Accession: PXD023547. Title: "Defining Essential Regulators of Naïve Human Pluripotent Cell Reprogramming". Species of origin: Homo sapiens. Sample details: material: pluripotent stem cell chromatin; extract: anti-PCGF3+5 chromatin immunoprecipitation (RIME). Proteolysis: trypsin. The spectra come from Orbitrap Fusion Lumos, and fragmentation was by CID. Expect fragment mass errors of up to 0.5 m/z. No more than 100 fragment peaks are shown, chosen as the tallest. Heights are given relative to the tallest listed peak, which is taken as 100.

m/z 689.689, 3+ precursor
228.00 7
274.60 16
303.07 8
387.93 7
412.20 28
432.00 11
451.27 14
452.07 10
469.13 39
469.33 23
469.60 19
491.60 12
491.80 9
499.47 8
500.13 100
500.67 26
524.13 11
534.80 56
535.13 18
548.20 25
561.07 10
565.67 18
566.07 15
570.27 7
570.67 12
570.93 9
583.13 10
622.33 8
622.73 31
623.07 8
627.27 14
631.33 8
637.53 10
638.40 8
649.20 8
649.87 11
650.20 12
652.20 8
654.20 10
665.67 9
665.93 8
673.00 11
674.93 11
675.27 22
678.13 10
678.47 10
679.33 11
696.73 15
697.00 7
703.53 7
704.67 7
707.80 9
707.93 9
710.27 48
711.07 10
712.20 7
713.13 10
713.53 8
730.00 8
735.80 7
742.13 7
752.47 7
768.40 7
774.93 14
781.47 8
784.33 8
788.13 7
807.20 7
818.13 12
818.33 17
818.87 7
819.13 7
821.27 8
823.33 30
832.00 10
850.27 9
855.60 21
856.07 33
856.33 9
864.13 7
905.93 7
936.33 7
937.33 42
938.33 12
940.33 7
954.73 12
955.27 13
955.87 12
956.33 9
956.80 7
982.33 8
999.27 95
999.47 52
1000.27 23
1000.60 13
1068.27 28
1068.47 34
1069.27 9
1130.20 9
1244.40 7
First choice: [+304.2071]-YEILNMPNLNEEQR (prob. 0.99)
Modifications: a TMTpro tag on the N-terminus
Bond coverage: 11 of 13
Source protein: Immunoglobulin G-binding protein A (spa, P38507)
Precursor neutral mass: 2066.045 Da
Cleavage: one end was not made by the enzyme
Explained peaks:
  303.07 y2 +QR
  432.00 y3 +E
  561.07 y4 +E
  675.27 y5 +N
  788.13 y6 +L
  999.27 y8 +PN
  500.13 y8++
  1130.20 y9 +M
  565.67 y9++
  1244.40 y10 +N
  622.73 y10++
  679.33 y11++ +L
  735.80 y12++ +I
  710.27 b3 +[+304.2071]-YEI
  823.33 b4 +L
  937.33 b5 +N
  469.13 b5++
  1068.47 b6 +M
  534.80 b6++
  583.13 b7++ +P
  696.73 b9++ +NL
  818.33 b11++ +NE
  631.33 b8-H2O++
  711.07 b3 13C
  938.33 b5 13C
  1069.27 b6 13C